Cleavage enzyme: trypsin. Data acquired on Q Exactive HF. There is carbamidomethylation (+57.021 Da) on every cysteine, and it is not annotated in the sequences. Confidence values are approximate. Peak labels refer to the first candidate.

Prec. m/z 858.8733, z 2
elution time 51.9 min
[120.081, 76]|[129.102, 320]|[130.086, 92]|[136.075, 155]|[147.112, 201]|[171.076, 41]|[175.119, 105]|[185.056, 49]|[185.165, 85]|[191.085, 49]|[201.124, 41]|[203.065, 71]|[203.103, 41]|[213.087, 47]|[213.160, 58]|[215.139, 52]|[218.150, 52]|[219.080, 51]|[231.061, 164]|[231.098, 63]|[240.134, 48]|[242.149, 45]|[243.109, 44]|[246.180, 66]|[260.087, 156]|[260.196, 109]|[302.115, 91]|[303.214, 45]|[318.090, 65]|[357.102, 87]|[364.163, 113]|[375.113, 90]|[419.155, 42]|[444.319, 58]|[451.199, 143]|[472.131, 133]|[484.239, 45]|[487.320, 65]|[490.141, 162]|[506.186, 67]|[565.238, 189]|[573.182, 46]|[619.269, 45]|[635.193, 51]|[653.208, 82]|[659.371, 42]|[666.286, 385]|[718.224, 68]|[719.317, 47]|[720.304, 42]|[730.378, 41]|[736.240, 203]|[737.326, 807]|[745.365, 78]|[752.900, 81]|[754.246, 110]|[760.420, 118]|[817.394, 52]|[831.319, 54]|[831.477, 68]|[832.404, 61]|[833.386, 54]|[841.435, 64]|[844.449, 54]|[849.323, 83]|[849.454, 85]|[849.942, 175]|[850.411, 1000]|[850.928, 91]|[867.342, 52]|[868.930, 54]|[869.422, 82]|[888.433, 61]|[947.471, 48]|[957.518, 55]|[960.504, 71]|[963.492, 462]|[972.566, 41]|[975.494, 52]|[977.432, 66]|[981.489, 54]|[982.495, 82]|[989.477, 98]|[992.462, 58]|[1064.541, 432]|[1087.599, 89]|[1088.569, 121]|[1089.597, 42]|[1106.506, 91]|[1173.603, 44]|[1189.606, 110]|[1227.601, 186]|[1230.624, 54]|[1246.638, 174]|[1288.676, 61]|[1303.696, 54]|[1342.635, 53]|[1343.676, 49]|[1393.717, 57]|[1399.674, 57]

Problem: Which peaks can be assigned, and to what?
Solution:
147.112 y1
364.163 y3
451.199 y4
565.238 y5
666.286 y6
737.326 y7
850.411 y8
963.492 y9
1064.541 y10
1227.601 y11
1342.635 y12
1399.674 y13
231.061 b2
318.090 b3
375.113 b4
490.141 b5
653.208 b6
754.246 b7
867.342 b8
129.102 y1-H2O
130.086 y1-NH3
719.317 y7-H2O
720.304 y7-NH3
832.404 y8-H2O
833.386 y8-NH3
357.102 b4-H2O
472.131 b5-H2O
635.193 b6-H2O
736.240 b7-H2O
849.323 b8-H2O
203.065 a2
215.139 int TI
260.087 int DSG
136.075 imm. Y

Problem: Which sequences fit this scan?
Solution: DDSGDYTIIATNSCGK
Reliability: 99%
Likely co-fragmented peptide: MSTETASEDDNFGTEQSHYAIIK/3 at m/z 858.71, with b2 219.080, y2 260.196, y4 444.319, y7 831.477, y9 1088.569, y11 1246.638, y12 1393.717